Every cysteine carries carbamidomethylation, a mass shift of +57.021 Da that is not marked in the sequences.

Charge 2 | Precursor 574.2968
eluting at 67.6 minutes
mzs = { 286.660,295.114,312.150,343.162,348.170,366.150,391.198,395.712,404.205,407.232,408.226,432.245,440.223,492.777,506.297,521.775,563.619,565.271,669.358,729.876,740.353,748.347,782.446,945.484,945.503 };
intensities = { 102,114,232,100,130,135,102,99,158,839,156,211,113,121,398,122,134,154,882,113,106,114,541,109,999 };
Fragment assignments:
  407.232 y3 +PYK
  506.297 y4 +V
  669.358 y5 +Y
  782.446 y6 +L
  945.503 y7 +Y
  366.150 b3 +AMY
  295.114 internal MY
Assignment: AMYLYVPYK
Conf.: 99%
PTMs: none
Chemical formula: C57H82N10O13S
Calculated monoisotopic mass: 1146.5784 Da
Share of listed intensity explained: 62%
Cleavages seen: 5 of 8
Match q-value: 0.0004
Precursor neutral mass: 1146.579 Da

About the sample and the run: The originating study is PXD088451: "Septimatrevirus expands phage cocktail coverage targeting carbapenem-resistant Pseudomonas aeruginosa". Proteins were digested with trypsin. Acquired on timsTOF HT.